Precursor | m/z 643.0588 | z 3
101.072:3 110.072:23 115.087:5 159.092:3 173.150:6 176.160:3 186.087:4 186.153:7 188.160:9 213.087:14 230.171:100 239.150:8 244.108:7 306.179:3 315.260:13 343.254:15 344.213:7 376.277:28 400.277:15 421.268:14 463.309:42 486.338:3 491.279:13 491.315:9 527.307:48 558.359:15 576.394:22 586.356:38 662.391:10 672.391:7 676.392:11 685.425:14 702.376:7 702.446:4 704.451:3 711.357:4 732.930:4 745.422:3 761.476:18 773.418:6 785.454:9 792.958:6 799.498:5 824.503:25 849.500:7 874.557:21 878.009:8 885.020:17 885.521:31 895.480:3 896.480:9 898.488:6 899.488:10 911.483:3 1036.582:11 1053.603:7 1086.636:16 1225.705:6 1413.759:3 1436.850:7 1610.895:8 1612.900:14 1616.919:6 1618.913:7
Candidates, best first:
* (+229.16)-LGWVRPDLGQLSK(+229.16)	99%
Mods: a TMT 6/10/11-plex tag on the N-terminus and a TMT 6/10/11-plex tag on K13; Chemical formula: C83[13C]8H149N21[15N]2O22; Error: +4.6 ppm; Share of listed intensity explained: 65%; Bonds covered: 11 of 12; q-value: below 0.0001; Organism: Mus musculus; Observed mass: 1926.155 Da
What each peak is:
101.072 3 imm Q
110.072 23 unassigned
115.087 5 unassigned
159.092 3 imm W
173.150 6 unassigned
176.160 3 unassigned
186.087 4 internal GQ
186.153 7 unassigned
188.160 9 unassigned
213.087 14 internal PD
230.171 100 tag ion
239.150 8 unassigned
244.108 7 internal GW
306.179 3 unassigned
315.260 13 a1+
343.254 15 b1+
344.213 7 y4-NH3++
376.277 28 y1+
400.277 15 b2+
421.268 14 b5++
463.309 42 y2+
486.338 3 unassigned
491.279 13 unassigned
491.315 9 unassigned
527.307 48 b7++
558.359 15 a3+
576.394 22 y3+
586.356 38 b3+
662.391 10 unassigned
672.391 7 unassigned
676.392 11 b10++
685.425 14 b4+
702.376 7 unassigned
702.446 4 unassigned
704.451 3 y4+
711.357 4 unassigned
732.930 4 b11++
745.422 3 unassigned
761.476 18 y5+
773.418 6 unassigned
785.454 9 unassigned
792.958 6 y12++
799.498 5 unassigned
824.503 25 b5-NH3+
849.500 7 unassigned
874.557 21 y6+
878.009 8 unassigned
885.020 17 unassigned
885.521 31 unassigned
895.480 3 unassigned
896.480 9 unassigned
898.488 6 unassigned
899.488 10 unassigned
911.483 3 unassigned
1036.582 11 b7-NH3+
1053.603 7 b7+
1086.636 16 y8+
1225.705 6 y9-NH3+
1413.759 3 unassigned
1436.850 7 unassigned
1610.895 8 unassigned
1612.900 14 unassigned
1616.919 6 unassigned
1618.913 7 unassigned

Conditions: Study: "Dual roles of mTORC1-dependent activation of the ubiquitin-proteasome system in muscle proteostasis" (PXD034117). Species of origin: Mus musculus. The sample: material: skeletal muscle. Protease used: trypsin. The instrument in this experiment was Q Exactive HF.